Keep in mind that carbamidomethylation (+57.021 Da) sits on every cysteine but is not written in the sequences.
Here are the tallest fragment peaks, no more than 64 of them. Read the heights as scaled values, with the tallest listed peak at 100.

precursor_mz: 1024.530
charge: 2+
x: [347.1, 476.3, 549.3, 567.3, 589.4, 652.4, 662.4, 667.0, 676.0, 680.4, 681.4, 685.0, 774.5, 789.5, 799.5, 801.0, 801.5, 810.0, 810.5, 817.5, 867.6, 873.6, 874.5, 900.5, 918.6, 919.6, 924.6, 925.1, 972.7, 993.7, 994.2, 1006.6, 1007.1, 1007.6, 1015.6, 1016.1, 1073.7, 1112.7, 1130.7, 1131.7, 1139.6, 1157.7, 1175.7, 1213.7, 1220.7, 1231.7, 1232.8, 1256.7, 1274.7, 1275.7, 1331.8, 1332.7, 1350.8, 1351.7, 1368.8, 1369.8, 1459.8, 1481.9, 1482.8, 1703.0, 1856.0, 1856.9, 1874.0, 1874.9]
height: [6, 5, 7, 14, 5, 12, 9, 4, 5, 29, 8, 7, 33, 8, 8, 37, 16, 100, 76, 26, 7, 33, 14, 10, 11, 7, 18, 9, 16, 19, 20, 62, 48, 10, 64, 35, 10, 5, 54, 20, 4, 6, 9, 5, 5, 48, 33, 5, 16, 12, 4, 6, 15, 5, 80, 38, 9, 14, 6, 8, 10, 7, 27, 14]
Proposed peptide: LSGGDHLHTGTVVGKLEGDR, 99%
Molecular formula: C86H142N28O30; Organism: Acidithiobacillus caldus
Assignments: 347.1 = y3, 476.3 = y4, 549.3 = b6-H2O, 567.3 = b6, 589.4 = y5, 652.4 = a7, 662.4 = b7-H2O, 676.0 = y13-H2O^2, 680.4 = b7, 681.4 = b7 iso1, 685.0 = y13^2, 774.5 = y7, 789.5 = a8, 799.5 = b8-H2O, 801.0 = y15-H2O^2, 810.0 = y15^2, 817.5 = b8, 867.6 = y16^2, 873.6 = y8, 874.5 = y8 iso1, 900.5 = b9-H2O, 918.6 = b9, 919.6 = b9 iso1, 924.6 = y18^2, 972.7 = y9, 1015.6 = parent-H2O^2, 1073.7 = y10, 1112.7 = y11-H2O, 1130.7 = y11, 1131.7 = y11 iso1, 1157.7 = b12-H2O, 1175.7 = b12, 1213.7 = y12-H2O, 1231.7 = y12, 1232.8 = y12 iso1, 1256.7 = b13-H2O, 1274.7 = b13, 1275.7 = b13 iso1, 1331.8 = b14, 1350.8 = y13-H2O, 1368.8 = y13, 1369.8 = y13 iso1, 1459.8 = b15, 1481.9 = y14, 1482.8 = y14 iso1, 1856.0 = b19-H2O, 1856.9 = b19-H2O iso1, 1874.0 = b19, 1874.9 = b19 iso1

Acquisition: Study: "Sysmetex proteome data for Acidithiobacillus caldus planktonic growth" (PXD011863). Taxon: Acidithiobacillus caldus. Experimental condition: material: planktonic cells. The proteins underwent trypsin digestion. Tandem mass spectra were obtained on LTQ Orbitrap Elite. Fragment tolerance: 0.5 m/z.